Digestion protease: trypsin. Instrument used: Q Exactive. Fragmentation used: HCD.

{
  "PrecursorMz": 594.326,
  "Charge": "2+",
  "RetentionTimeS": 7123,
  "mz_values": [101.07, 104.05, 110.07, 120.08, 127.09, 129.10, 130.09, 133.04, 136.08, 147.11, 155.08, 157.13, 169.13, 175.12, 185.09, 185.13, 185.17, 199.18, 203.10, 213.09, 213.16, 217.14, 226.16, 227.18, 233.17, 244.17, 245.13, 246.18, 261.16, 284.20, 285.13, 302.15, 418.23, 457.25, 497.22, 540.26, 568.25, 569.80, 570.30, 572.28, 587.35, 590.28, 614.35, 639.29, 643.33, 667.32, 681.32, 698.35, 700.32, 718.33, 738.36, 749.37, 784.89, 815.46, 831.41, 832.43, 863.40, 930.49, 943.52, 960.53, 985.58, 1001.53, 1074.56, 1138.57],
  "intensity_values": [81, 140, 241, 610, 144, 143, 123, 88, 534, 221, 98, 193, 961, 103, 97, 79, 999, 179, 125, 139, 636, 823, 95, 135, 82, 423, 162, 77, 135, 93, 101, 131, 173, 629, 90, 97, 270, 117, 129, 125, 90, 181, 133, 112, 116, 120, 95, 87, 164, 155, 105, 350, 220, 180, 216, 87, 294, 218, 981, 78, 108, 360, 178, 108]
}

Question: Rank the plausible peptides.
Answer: LMGADLNNIVK
Probability correct: 99%
Other possibilities: none

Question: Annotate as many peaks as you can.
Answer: imm M (104.05) | y1-H2O+ (129.10) | y1-NH3+ (130.09) | y1+ (147.11) | a2+ (217.14) | b2+ (245.13) | y2+ (246.18) | b3+ (302.15) | y5+ (587.35) | y7+ (815.46) | y9+ (943.52) | y10+ (1074.56)

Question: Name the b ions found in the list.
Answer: b2 and b3.